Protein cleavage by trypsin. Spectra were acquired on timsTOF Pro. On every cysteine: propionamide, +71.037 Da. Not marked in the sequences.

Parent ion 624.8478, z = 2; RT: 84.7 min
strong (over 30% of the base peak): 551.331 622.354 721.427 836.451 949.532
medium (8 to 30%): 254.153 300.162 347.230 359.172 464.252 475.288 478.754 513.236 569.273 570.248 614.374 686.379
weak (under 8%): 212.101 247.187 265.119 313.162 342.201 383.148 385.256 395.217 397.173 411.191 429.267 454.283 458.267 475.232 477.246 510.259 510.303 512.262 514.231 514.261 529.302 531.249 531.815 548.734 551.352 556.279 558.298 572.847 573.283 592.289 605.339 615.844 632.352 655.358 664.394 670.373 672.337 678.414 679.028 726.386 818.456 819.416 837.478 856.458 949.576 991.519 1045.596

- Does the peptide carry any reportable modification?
  Negative.

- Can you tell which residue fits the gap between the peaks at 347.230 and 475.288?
  Delta = 128.058; match: glutamine (Q) (residue mass 128.059).

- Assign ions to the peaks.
  m/z 347.230: y3+ +TVK
m/z 475.288: y4+ +Q
m/z 622.354: y5+ +F
m/z 721.427: y6+ +V
m/z 836.451: y7+ +D
m/z 949.532: y8+ +L
m/z 531.815: y9++ +I
m/z 458.267: y4-NH3+
m/z 605.339: y5-NH3+
m/z 818.456: y7-H2O+
m/z 819.416: y7-NH3+
m/z 1045.596: y9-NH3+
m/z 510.259: b5-H2O+
m/z 615.844: precursor-H2O++
m/z 342.201: internal ILD

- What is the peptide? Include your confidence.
  EGILDVFQTVK
Probability correct: 0.99

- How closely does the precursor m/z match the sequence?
  Calculated m/z 624.8454 implies an error of +3.9 ppm.

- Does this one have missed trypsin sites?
  The peptide contains none.

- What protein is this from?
  Receptor-type tyrosine-protein phosphatase alpha (PTPRA, P18433), residues 755 to 765.

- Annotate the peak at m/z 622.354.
  m/z 622.354 is y5+: the last 5 residues (FQTVK), charge 1+.